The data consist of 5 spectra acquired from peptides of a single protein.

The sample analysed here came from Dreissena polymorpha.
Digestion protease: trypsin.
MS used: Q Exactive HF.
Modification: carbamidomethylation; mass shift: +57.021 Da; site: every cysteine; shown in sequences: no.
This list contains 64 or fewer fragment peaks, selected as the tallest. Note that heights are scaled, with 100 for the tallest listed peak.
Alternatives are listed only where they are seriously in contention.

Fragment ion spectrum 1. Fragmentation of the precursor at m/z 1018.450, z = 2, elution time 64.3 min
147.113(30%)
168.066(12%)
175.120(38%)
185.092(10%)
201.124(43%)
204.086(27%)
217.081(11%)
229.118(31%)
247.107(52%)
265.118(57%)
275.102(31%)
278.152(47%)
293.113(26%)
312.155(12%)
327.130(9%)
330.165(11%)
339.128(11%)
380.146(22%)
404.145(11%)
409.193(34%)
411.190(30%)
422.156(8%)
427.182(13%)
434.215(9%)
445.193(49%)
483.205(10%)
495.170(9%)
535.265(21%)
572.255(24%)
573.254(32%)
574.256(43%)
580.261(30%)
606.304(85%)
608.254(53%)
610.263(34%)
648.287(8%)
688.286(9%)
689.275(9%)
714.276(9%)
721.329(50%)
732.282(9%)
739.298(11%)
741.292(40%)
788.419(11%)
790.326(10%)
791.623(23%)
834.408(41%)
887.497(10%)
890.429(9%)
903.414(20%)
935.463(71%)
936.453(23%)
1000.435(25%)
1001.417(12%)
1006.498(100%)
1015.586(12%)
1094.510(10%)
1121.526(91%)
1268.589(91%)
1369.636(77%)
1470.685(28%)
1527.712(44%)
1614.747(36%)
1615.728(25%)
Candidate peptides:
  EYESGTTFDATLDATQMR: 0.99
Peak identities:
  175.120 y1
  434.215 y3
  535.265 y4
  606.304 y5
  721.329 y6
  834.408 y7
  935.463 y8
  1006.498 y9
  1121.526 y10
  1268.589 y11
  1369.636 y12
  1470.685 y13
  1527.712 y14
  1614.747 y15
  293.113 b2
  422.156 b3
  275.102 b2-H2O
  404.145 b3-H2O
  265.118 a2
  201.124 int LD-CO
  217.081 int ES
  229.118 int LD
  312.155 int TLD-H2O
  330.165 int TLD
  380.146 int YES

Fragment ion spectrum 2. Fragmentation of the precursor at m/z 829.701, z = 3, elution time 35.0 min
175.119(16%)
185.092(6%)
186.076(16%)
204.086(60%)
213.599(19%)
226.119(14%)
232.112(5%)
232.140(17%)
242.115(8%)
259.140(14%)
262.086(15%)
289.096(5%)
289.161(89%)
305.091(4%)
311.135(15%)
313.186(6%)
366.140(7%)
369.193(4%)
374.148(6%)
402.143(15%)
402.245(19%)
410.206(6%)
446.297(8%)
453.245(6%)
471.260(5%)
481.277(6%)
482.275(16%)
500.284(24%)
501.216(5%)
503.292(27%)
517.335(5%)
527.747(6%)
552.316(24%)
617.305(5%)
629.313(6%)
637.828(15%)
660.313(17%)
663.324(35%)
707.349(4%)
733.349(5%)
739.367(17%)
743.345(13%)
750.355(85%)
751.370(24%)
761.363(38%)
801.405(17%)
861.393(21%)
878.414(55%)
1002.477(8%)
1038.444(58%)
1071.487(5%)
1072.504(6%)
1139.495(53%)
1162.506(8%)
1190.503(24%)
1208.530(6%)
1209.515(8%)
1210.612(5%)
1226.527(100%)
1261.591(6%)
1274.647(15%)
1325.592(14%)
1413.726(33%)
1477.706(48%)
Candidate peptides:
  GSNKLCTPSGCVSTCQSCTIGGR: 0.99
Peak identities:
  175.119 y1
  232.140 y2
  289.161 y3
  402.245 y4
  503.292 y5
  663.324 y6
  750.355 y7
  878.414 y8
  1038.444 y9
  1139.495 y10
  1226.527 y11
  1325.592 y12
  500.284 b5
  660.313 b6
  761.363 b7
  1002.477 b10
  1162.506 b11
  861.393 y8-NH3
  482.275 b5-H2O
  743.345 b7-H2O
  185.092 int PS
  242.115 int PSG
  262.086 int CT
  289.096 int CQ
  305.091 int SGC
  402.143 int PSGC
  501.216 int PSGCV

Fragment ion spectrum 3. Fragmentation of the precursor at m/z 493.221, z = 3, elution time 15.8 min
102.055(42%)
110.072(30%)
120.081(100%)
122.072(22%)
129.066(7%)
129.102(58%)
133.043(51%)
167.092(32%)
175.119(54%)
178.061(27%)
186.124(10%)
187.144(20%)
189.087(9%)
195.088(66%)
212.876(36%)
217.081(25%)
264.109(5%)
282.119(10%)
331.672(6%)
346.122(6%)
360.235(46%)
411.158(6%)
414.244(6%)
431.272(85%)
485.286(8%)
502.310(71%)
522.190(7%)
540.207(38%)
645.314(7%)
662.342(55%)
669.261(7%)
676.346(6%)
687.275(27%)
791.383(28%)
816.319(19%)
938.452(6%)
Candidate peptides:
  GHSEEFECAAGKR: 0.99
Peak identities:
  175.119 y1
  360.235 y3
  431.272 y4
  502.310 y5
  662.342 y6
  331.672 y6^2
  791.383 y7
  938.452 y8
  195.088 b2
  282.119 b3
  411.158 b4
  540.207 b5
  687.275 b6
  816.319 b7
  414.244 y4-NH3
  485.286 y5-NH3
  645.314 y6-NH3
  264.109 b3-H2O
  522.190 b5-H2O
  669.261 b6-H2O
  167.092 a2
  129.066 int AG
  186.124 int GK
  189.087 int SE-CO
  217.081 int SE
  346.122 int SEE
  102.055 immonium E
  110.072 immonium H
  120.081 immonium F
  133.043 immonium C(cam)

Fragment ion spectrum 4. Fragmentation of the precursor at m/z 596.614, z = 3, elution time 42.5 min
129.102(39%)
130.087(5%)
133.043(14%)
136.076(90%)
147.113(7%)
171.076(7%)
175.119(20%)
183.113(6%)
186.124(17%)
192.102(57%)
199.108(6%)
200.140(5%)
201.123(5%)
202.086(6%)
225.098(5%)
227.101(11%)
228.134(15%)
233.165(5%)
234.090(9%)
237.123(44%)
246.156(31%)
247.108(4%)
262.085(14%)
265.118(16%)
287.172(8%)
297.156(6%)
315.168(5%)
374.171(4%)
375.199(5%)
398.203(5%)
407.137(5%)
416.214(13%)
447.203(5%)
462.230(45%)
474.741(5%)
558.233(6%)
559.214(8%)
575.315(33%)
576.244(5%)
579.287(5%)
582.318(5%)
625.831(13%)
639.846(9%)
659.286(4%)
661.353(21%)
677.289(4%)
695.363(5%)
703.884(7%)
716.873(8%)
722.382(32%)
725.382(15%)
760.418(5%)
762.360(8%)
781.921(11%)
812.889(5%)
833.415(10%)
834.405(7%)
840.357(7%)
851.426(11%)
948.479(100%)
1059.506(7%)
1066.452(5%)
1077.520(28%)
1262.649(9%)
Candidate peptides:
  YTCTGKEPEFLSEAR: 0.99
Peak identities:
  175.119 y1
  246.156 y2
  375.199 y3
  462.230 y4
  575.315 y5
  722.382 y6
  851.426 y7
  948.479 y8
  474.741 y8^2
  1077.520 y9
  1262.649 y11
  762.360 y13^2
  812.889 y14^2
  265.118 b2
  840.357 b7
  1066.452 b9
  833.415 y7-H2O
  834.405 y7-NH3
  1059.506 y9-H2O
  247.108 b2-H2O
  407.137 b3-H2O
  237.123 a2
  183.113 int LS-H2O
  186.124 int GK
  199.108 int EP-CO
  201.123 int LS
  227.101 int EP
  234.090 int TC-CO
  262.085 int TC
  287.172 int TGK
  297.156 int GKE-H2O
  315.168 int GKE
  374.171 int PEF
  416.214 int TGKE
  447.203 int CTGK
  133.043 immonium C(cam)
  136.076 immonium Y

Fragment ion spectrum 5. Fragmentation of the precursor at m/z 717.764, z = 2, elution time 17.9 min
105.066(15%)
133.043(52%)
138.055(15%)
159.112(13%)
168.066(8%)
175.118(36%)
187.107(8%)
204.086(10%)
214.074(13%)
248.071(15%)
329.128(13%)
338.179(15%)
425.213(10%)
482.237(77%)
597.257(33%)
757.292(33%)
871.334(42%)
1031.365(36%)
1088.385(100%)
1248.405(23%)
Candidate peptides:
  VSCGCNCDGSYR: 0.99
Peak identities:
  175.118 y1
  338.179 y2
  425.213 y3
  482.237 y4
  597.257 y5
  757.292 y6
  871.334 y7
  1031.365 y8
  1088.385 y9
  1248.405 y10
  187.107 b2
  329.128 b3-H2O
  159.112 a2
  248.071 int SC
  133.043 immonium C(cam)

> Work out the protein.
Uncharacterized protein (DPMN_031324, A0A9D4RH80).